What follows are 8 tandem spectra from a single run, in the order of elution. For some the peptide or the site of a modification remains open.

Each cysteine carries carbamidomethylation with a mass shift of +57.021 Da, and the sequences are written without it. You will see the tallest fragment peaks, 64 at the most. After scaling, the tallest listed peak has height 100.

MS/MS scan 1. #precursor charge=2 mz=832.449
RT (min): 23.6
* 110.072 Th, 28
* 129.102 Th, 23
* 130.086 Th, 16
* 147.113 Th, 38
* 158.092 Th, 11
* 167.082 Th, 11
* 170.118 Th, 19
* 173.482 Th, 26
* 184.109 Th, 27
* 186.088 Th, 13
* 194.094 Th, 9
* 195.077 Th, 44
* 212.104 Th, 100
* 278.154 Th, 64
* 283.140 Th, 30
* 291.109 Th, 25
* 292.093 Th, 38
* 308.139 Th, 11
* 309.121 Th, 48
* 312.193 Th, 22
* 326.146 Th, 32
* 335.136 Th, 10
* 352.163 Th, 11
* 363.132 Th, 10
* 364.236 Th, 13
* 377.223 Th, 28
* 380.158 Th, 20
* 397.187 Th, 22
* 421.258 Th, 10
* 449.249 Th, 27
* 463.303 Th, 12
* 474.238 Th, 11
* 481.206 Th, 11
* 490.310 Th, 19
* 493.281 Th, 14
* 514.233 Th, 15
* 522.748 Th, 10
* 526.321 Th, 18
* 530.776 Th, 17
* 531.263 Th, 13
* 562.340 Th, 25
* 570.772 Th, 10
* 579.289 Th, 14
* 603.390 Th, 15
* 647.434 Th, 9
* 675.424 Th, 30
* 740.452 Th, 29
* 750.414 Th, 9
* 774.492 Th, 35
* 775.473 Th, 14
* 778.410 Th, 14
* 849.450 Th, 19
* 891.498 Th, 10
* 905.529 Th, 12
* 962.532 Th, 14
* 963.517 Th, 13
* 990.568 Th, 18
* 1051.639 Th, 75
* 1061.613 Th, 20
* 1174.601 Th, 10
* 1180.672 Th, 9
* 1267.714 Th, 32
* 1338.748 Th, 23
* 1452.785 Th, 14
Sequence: NPNASEPK[+86.0368]HLLVMK (good)
Calculated mass: 1662.8763 Da; Bond coverage: 11 of 13; Source protein: Sodium/potassium-transporting ATPase subunit alpha-1 (Atp1a1, Q8VDN2); Location: 495-508; Protein's organism: Mus musculus; Measured neutral mass: 1662.883 Da; Order not fixed by the main ion series: N1-P2, P7-K8
Explained peaks: immonium H 110.072, y1-H2O 129.102, y1-NH3 130.086, y1 147.113, internal NA-CO 158.092, a2 184.109, internal NA 186.088, b2-H2O 194.094, b2-NH3 195.077, b2 212.104, y2 278.154, internal PNA 283.140, b3-H2O 308.139, b3-NH3 309.121, internal PK[+86.0368] 312.193, b3 326.146, internal HLL 364.236, y3 377.223, b4-NH3 380.158, b4 397.187, internal HLLV 463.303, y4 490.310, b9-NH3^2 522.748, y8^2 526.321, b9^2 531.263, internal PK[+86.0368]HL 562.340, b10-NH3^2 579.289, y5 603.390, internal PK[+86.0368]HLL 675.424, y6 740.452, internal PK[+86.0368]HLLV 774.492, y8 1051.639, b10 1174.601, y9 1180.672, y10 1267.714, y11 1338.748, y12 1452.785

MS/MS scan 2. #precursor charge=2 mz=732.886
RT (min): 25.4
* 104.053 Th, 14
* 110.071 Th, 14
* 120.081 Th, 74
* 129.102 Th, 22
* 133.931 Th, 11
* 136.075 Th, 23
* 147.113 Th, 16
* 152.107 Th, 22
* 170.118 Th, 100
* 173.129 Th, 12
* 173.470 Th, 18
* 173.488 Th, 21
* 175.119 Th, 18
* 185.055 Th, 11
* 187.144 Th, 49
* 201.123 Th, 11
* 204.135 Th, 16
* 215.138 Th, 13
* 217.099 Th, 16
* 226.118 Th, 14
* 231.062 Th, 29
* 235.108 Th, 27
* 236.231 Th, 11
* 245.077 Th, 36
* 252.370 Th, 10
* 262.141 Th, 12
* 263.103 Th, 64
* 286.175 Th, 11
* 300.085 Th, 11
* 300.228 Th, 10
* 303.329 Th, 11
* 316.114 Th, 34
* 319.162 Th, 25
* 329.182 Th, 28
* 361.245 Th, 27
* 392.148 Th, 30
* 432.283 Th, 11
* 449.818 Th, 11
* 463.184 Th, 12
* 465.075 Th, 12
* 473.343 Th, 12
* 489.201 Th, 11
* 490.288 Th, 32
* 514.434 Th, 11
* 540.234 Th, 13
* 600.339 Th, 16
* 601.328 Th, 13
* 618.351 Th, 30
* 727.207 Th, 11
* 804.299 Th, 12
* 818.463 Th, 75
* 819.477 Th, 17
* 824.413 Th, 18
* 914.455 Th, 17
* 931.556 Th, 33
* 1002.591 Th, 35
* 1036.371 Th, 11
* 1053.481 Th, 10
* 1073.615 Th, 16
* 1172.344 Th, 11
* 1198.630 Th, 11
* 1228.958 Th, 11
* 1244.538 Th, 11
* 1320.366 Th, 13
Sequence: FDEAALSIQK[+86.0368]EK (good)
Calculated mass: 1463.7508 Da; Bond coverage: 8 of 11; Source protein: Gamma-soluble NSF attachment protein (Napg, Q9CWZ7); Location: 170-181; Protein's organism: Mus musculus; Measured neutral mass: 1463.757 Da; Order not fixed by the main ion series: F1-D2, S7-I8, K10-E11
Explained peaks: immonium F 120.081, y1-H2O 129.102, y1 147.113, a2 235.108, b2 263.103, internal DEA 316.114, internal SIQ 329.182, b3 392.148, b4 463.184, y3 490.288, y4-H2O 600.339, y4-NH3 601.328, y4 618.351, y6 818.463, y7 931.556, y8 1002.591, y9 1073.615

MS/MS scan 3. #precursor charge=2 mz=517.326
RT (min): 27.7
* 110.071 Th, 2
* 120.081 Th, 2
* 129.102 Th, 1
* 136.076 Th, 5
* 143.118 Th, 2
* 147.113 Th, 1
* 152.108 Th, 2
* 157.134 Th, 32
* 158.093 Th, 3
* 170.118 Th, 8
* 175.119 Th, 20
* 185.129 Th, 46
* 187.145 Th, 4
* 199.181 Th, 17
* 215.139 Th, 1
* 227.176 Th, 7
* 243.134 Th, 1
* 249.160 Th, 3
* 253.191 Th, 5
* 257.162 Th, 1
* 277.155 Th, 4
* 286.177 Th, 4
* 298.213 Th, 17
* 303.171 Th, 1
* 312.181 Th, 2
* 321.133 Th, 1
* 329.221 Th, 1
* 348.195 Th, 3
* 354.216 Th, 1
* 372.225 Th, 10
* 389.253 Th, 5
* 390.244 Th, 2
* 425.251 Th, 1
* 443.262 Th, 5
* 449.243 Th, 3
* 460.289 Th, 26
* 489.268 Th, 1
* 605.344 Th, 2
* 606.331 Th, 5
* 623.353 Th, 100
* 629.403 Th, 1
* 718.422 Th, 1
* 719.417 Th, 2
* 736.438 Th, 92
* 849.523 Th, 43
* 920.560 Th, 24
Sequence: LAILYAK[+86.0368]R (good)
Calculated mass: 1032.6332 Da; Bond coverage: 7 of 7; Source protein: Hsc70-interacting protein (St13, Q99L47); Location: 146-153; Protein's organism: Mus musculus; Measured neutral mass: 1032.637 Da; Order not fixed by the main ion series: none
Explained peaks: immonium Y 136.076, a2 157.134, y1-NH3 158.093, y1 175.119, b2 185.129, internal IL-CO 199.181, internal IL 227.176, internal LY-CO 249.160, internal LY 277.155, internal AK[+86.0368] 286.177, b3 298.213, y4^2 312.181, internal LYA 348.195, y2-NH3 372.225, y2 389.253, y3-NH3 443.262, internal YAK[+86.0368] 449.243, y3 460.289, y4-H2O 605.344, y4-NH3 606.331, y4 623.353, y5-NH3 719.417, y5 736.438, y6 849.523, y7 920.560

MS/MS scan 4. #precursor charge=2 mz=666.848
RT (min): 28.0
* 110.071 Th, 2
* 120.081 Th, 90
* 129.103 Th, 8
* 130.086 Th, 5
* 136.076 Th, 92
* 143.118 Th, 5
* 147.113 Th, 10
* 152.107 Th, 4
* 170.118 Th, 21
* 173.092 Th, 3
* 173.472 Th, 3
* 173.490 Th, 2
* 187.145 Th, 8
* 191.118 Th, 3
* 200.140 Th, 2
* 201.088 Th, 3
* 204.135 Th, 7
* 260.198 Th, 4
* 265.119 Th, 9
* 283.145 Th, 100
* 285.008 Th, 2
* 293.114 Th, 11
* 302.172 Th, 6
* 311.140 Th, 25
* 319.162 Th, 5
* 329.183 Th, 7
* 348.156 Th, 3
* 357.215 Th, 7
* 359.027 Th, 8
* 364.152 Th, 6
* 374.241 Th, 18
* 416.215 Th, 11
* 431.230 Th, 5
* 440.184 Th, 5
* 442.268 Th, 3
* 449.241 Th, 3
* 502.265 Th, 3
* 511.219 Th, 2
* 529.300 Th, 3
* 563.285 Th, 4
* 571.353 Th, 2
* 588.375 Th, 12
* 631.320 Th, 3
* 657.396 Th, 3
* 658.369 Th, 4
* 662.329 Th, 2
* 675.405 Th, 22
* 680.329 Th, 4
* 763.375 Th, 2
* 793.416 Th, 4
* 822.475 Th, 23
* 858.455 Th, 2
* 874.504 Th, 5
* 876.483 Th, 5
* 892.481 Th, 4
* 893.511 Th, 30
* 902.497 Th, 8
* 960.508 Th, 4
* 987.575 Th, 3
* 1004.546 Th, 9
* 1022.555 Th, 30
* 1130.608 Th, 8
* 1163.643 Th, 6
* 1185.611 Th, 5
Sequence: FYEAFSK[+86.0368]NLK (good)
Calculated mass: 1331.6762 Da; Bond coverage: 9 of 9; Measured neutral mass: 1331.681 Da; Order not fixed by the main ion series: none
Explained peaks: immonium F 120.081, y1-H2O 129.103, y1-NH3 130.086, immonium Y 136.076, y1 147.113, internal EA-CO 173.092, internal EA 201.088, y2 260.198, internal YE-CO 265.119, a2 283.145, internal YE 293.114, internal SK[+86.0368] 302.172, b2 311.140, internal K[+86.0368]N 329.183, internal EAF 348.156, y3-NH3 357.215, internal YEA 364.152, y3 374.241, internal SK[+86.0368]N 416.215, internal FSK[+86.0368]-H2O 431.230, b3 440.184, internal K[+86.0368]NL 442.268, internal FSK[+86.0368] 449.241, b4 511.219, internal SK[+86.0368]NL 529.300, internal FSK[+86.0368]N 563.285, y4-NH3 571.353, y4 588.375, y5-H2O 657.396, y5 675.405, y6 822.475, y7-NH3 876.483, y7 893.511, y8-H2O 1004.546, y8 1022.555, y9 1185.611

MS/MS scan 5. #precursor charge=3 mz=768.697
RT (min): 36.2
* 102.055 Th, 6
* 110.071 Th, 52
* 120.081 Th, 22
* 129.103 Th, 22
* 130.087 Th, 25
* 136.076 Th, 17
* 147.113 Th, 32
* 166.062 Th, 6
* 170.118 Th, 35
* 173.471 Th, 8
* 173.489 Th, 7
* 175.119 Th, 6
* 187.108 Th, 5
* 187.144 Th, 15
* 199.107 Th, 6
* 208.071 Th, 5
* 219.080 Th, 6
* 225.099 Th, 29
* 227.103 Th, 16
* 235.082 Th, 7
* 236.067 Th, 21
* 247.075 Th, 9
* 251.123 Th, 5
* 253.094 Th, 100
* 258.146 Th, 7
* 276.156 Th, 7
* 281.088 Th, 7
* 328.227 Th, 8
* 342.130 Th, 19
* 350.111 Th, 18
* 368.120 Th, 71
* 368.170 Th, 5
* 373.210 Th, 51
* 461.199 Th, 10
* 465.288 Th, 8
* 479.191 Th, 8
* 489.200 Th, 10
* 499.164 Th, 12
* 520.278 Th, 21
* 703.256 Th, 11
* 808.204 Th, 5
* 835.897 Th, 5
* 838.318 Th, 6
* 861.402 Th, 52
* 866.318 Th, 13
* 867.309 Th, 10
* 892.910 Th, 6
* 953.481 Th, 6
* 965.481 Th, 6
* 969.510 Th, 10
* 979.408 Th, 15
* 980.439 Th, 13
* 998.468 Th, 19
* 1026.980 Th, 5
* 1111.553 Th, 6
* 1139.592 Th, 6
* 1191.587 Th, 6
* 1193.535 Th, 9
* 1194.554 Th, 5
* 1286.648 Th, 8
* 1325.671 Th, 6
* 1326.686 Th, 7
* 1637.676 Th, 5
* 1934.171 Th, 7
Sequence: DHDMFGYIK[+86.0368]LHPEDFPEK (good)
Calculated mass: 2303.0569 Da; Bond coverage: 13 of 17; Source protein: NADH dehydrogenase [ubiquinone] 1 subunit C2 (Ndufc2, Q9CQ54); Location: 87-104; Protein's organism: Mus musculus; Measured neutral mass: 2303.069 Da; Order not fixed by the main ion series: D1-H2, F5-G6, P12-D14
Explained peaks: immonium E 102.055, immonium H 110.071, immonium F 120.081, y1-H2O 129.103, y1-NH3 130.087, immonium Y 136.076, y1 147.113, y3^2 187.108, internal PE-CO 199.107, internal DM-CO 219.080, a2 225.099, internal PE 227.103, b2-H2O 235.082, internal DM 247.075, b2 253.094, y2-H2O 258.146, y2 276.156, internal IK[+86.0368] 328.227, internal PED 342.130, b3-H2O 350.111, b3 368.120, y3 373.210, internal HPED 479.191, internal PEDF 489.200, b4 499.164, y4 520.278, b6 703.256, a7 838.318, y7 861.402, b7 866.318, b14^2 892.910, b8 979.408, y8-H2O 980.439, y8 998.468, y9 1111.553, b9 1193.535, y10 1325.671

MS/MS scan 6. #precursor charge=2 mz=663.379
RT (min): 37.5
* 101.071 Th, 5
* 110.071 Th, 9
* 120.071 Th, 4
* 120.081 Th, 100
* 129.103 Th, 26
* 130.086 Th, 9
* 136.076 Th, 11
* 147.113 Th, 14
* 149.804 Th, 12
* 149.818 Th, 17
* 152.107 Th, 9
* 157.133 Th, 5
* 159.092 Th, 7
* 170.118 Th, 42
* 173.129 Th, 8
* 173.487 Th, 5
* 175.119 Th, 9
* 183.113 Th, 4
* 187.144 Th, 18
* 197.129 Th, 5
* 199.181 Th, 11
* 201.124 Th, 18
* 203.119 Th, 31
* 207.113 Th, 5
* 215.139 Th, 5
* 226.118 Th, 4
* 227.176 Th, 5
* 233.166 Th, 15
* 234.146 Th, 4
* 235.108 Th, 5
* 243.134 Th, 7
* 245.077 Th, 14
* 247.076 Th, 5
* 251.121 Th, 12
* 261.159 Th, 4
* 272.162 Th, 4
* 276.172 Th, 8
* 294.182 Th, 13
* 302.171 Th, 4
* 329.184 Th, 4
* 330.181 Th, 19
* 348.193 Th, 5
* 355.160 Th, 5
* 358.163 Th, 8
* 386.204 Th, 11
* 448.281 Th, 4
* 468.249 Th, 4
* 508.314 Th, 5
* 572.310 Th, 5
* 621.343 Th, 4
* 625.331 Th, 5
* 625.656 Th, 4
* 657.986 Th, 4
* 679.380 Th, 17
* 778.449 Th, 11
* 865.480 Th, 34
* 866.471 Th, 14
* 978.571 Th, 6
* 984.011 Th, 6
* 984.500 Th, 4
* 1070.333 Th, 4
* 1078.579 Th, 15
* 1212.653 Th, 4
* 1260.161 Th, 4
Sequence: LSFISVGNK[+86.0368]FK (good)
Calculated mass: 1324.7391 Da; Bond coverage: 8 of 10; Source protein: Unconventional myosin-VI (Myo6, Q64331); Location: 638-648; Protein's organism: Mus musculus; Measured neutral mass: 1324.743 Da; Order not fixed by the main ion series: L1-S2, G7-N8
Explained peaks: immonium F 120.081, y1-H2O 129.103, y1-NH3 130.086, y1 147.113, a2 173.129, b2-H2O 183.113, b2 201.124, y2-H2O 276.172, y2 294.182, b3-H2O 330.181, b3 348.193, internal GNK[+86.0368] 386.204, y3 508.314, y5 679.380, y6 778.449, y7 865.480, y8 978.571

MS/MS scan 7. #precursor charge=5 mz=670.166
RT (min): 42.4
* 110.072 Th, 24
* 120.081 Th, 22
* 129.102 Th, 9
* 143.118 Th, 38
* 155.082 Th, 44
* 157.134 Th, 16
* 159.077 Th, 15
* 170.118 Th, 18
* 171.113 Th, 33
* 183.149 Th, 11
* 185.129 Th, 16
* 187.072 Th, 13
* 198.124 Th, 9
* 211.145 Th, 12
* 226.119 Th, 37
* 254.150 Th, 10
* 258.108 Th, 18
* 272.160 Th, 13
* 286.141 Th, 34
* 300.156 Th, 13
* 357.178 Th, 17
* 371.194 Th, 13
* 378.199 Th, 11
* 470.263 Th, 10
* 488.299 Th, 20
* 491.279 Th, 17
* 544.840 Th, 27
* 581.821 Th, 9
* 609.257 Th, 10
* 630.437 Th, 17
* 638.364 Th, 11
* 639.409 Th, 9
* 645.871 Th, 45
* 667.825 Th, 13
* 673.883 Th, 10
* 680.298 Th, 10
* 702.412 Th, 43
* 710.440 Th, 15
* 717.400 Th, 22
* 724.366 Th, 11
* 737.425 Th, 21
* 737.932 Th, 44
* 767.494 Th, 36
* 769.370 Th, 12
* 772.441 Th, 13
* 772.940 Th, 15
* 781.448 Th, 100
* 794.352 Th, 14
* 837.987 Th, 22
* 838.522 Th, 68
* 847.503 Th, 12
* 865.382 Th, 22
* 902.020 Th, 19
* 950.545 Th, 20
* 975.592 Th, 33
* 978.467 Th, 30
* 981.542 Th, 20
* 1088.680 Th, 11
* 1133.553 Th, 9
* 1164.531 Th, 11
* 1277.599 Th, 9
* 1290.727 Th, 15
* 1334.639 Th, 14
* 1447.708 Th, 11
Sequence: no reliable match
Measured neutral mass: 3345.794 Da

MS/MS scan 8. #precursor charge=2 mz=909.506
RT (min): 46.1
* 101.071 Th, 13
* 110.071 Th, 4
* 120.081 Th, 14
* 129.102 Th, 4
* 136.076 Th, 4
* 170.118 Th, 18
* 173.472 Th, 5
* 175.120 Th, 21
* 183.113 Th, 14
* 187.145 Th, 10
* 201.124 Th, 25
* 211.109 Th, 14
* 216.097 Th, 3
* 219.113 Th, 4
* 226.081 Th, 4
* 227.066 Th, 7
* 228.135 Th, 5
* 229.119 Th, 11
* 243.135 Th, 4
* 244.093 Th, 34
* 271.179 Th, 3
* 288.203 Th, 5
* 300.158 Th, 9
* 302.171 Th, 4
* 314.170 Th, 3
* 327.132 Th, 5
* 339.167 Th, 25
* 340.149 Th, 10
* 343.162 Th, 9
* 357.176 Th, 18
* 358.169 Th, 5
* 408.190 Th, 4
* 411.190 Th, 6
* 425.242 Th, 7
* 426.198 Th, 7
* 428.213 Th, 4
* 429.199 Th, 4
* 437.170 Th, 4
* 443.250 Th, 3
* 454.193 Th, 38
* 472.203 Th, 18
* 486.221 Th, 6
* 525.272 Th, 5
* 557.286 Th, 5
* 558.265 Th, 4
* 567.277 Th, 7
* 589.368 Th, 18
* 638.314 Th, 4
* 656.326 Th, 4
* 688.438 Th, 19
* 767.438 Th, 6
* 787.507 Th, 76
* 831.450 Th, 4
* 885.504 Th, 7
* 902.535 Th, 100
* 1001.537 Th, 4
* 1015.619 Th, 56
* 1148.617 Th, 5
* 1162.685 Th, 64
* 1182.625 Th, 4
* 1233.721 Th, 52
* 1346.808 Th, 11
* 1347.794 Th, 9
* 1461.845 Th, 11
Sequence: EVQDLAFLDVVSK[+86.0368]LR (good)
Calculated mass: 1816.9935 Da; Bond coverage: 12 of 14; Source protein: Rap1 GTPase-GDP dissociation stimulator 1 (Rap1gds1, E9Q912); Location: 571-585; Protein's organism: Mus musculus; Measured neutral mass: 1816.997 Da; Order not fixed by the main ion series: E1-V2, S12-K13
Explained peaks: immonium Q 101.071, immonium F 120.081, y1 175.120, a2 201.124, b2-H2O 211.109, internal QD-CO 216.097, internal AF 219.113, internal VQ 228.135, b2 229.119, internal QD 244.093, y2-NH3 271.179, y2 288.203, internal DLA 300.158, internal SK[+86.0368] 302.171, internal DVV 314.170, b3-H2O 339.167, b3-NH3 340.149, internal VQD 343.162, b3 357.176, internal QDLA 428.213, b4-H2O 454.193, b4 472.203, b5-H2O 567.277, y4 589.368, b6-H2O 638.314, b6 656.326, y5 688.438, y6 787.507, y7-NH3 885.504, y7 902.535, y8 1015.619, y9 1162.685, y10 1233.721, y11 1346.808, y12 1461.845

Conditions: The sample was taken from Mus musculus. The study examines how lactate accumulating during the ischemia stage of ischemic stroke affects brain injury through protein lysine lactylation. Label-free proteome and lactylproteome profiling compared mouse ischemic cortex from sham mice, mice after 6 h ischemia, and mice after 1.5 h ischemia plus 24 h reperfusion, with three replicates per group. Digestion of the proteins employed trypsin. Recorded with HCD fragmentation (instrument: Q Exactive Plus).